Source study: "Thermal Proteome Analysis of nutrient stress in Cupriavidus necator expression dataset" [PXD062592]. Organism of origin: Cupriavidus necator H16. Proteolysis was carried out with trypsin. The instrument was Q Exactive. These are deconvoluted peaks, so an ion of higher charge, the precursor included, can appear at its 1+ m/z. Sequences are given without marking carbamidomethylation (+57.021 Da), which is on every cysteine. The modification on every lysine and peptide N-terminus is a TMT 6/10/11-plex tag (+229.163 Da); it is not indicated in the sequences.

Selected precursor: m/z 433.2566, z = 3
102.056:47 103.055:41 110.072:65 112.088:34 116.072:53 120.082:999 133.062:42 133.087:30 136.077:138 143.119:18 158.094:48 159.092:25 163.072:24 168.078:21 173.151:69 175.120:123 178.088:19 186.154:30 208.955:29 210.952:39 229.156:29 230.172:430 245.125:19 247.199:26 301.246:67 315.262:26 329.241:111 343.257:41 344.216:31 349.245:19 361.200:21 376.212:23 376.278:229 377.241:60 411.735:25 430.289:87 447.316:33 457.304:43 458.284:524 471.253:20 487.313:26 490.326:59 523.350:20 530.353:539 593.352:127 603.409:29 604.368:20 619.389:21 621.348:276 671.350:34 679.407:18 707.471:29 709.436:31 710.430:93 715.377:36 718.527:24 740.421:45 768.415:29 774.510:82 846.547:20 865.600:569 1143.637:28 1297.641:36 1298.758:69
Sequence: VEYFPGK 80%
Measured neutral mass: 1296.748 Da
Identified fragments:
102.056 47 imm E
103.055 41 none
110.072 65 none
112.088 34 none
116.072 53 none
120.082 999 imm F
133.062 42 none
133.087 30 none
136.077 138 imm Y
143.119 18 none
158.094 48 none
159.092 25 none
163.072 24 none
168.078 21 none
173.151 69 none
175.120 123 none
178.088 19 none
186.154 30 none
208.955 29 none
210.952 39 none
229.156 29 none
230.172 430 tag ion
245.125 19 none
247.199 26 none
301.246 67 a1
315.262 26 none
329.241 111 b1
343.257 41 none
344.216 31 none
349.245 19 none
361.200 21 none
376.212 23 none
376.278 229 y1
377.241 60 none
411.735 25 none
430.289 87 a2
447.316 33 none
457.304 43 none
458.284 524 b2
471.253 20 none
487.313 26 none
490.326 59 none
523.350 20 none
530.353 539 y3
593.352 127 a3
603.409 29 none
604.368 20 none
619.389 21 none
621.348 276 b3
671.350 34 none
679.407 18 none
707.471 29 none
709.436 31 none
710.430 93 none
715.377 36 none
718.527 24 none
740.421 45 a4
768.415 29 b4
774.510 82 none
846.547 20 none
865.600 569 none
1143.637 28 none
1297.641 36 none
1298.758 69 none